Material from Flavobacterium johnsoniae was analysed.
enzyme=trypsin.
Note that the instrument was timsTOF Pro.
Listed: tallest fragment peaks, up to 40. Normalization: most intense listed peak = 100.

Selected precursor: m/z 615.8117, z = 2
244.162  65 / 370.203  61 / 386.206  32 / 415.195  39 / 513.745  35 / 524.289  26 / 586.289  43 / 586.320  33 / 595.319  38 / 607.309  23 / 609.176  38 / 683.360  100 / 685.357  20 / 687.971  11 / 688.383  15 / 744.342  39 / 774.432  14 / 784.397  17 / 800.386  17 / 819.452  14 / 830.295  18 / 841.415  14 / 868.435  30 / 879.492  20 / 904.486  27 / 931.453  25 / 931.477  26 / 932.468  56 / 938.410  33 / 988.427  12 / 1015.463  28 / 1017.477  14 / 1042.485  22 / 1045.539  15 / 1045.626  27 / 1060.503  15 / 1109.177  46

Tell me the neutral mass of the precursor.
Using (m/z − 1.00728) × 2, the mass is 1229.609 Da.

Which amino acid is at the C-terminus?
R, arginine.

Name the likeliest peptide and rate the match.
GIEFTPTFYR, probability 99%

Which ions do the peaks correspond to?
y4 586.29
p-NH3^2 607.31
y5 683.36
y6 784.40
y7 931.48
y8-H2O 1042.49
y8 1060.50